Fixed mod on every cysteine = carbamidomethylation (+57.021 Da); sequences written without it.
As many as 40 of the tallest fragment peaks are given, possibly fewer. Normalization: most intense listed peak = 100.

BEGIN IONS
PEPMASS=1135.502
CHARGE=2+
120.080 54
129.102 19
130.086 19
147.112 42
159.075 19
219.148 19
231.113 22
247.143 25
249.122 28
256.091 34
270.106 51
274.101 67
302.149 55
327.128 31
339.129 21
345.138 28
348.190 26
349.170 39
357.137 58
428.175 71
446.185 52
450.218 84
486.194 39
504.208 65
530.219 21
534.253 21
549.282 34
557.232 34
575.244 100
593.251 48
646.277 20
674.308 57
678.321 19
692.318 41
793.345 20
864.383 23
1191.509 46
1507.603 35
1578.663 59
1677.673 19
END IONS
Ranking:
* ASDATFVADTTPNDADEVTSDK 0.99
Modified residues: none; Calculated monoisotopic mass: 2268.9870 Da; Explained intensity: 73%; Measured neutral mass: 2268.989 Da
Marked peaks:
y1 147.112
y3 349.170
y4 450.218
y5 549.282
y6 678.321
y7 793.345
y8 864.383
y12++ 646.277
y14 1507.603
y15 1578.663
b2 159.075
b3 274.101
b4 345.138
b5 446.185
b6 593.251
b7 692.318
y1-H2O 129.102
y1-NH3 130.086
b3-H2O 256.091
b4-H2O 327.128
b5-H2O 428.175
b6-H2O 575.244
b7-H2O 674.308
internal-FV-CO 219.148
internal-TF-H2O 231.113
internal-FV 247.143
internal-TF 249.122
internal-TFV 348.190
imm. F 120.080

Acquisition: Proteins were cut into peptides with trypsin. The peptides were measured on Q Exactive. The software merged each recognised isotope cluster into one peak at charge 1.